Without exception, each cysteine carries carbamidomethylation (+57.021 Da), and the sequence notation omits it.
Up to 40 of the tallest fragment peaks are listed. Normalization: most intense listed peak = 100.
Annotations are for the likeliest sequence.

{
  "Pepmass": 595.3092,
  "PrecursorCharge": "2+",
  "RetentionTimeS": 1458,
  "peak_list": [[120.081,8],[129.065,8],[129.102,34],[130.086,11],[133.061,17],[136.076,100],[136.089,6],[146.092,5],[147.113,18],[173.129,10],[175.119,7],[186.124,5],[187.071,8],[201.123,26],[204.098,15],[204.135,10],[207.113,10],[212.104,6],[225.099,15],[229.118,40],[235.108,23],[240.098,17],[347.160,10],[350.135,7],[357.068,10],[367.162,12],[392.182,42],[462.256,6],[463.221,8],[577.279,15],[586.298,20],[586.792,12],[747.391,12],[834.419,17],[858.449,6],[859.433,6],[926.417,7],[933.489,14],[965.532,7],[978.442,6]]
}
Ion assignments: y1-H2O 129.102 | y1-NH3 130.086 | y1 147.113 | b2-NH3 240.098 | y4 462.256 | y5 577.279 | parent-H2O++ 586.298 | parent-NH3++ 586.792 | y7 747.391 | y8 834.419 | b9-H2O 926.417 | y9 933.489
Assignment: QQVSGIDSEVK (99%)
Mods: none
Theoretical neutral mass: 1188.5986 Da
Precursor error: +4.4 ppm
Explained intensity: 30%
Bonds covered: 6 of 10

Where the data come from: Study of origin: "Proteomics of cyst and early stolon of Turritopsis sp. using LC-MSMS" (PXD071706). Recorded for this sample: organism: Turritopsis sp; material: cyst; treatment: mechanical injury. Proteins were cut into peptides with trypsin. Precursors were fragmented using HCD; instrument: LTQ Orbitrap.